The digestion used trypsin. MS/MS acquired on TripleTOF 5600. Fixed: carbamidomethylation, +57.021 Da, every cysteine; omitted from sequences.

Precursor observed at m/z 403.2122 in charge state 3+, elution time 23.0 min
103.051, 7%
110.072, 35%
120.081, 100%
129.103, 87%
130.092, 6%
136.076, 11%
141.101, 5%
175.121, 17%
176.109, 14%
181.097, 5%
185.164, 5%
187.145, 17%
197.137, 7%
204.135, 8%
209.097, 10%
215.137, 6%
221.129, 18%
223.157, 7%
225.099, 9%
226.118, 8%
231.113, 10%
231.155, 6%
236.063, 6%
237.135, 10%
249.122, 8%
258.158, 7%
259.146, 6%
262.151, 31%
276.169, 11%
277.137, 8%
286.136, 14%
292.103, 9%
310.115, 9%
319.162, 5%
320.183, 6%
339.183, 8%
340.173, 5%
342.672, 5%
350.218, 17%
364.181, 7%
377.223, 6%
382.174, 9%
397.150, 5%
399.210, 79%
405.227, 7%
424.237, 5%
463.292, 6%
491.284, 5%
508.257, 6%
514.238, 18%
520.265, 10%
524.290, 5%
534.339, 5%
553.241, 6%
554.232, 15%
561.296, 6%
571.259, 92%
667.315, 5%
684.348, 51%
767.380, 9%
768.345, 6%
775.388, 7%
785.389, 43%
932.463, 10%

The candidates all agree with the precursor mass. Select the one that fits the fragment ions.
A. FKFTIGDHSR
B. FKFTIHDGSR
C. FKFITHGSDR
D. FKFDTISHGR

Answer: A (FKFTIGDHSR). The matched b and y ions number 12 for A, 10 for B, 6 for C and 4 for D.

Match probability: 0.98
Annotation: 175.121 -> y1, 262.151 -> y2, 399.210 -> y3, 514.238 -> y4, 571.259 -> y5, 286.136 -> y5^2, 684.348 -> y6, 342.672 -> y6^2, 785.389 -> y7, 932.463 -> y8, 276.169 -> b2, 524.290 -> b4, 553.241 -> y5-H2O, 554.232 -> y5-NH3, 667.315 -> y6-NH3, 767.380 -> y7-H2O, 258.158 -> b2-H2O, 259.146 -> b2-NH3, 405.227 -> b3-H2O, 339.183 -> b6-NH3^2, 508.257 -> b9-H2O^2, 187.145 -> internal-TI-CO, 215.137 -> internal-TI, 221.129 -> internal-FT-CO, 225.099 -> internal-HS, 231.113 -> internal-FT-H2O, 249.122 -> internal-FT, 310.115 -> internal-GDH, 397.150 -> internal-GDHS, 110.072 -> immonium H, 120.081 -> immonium F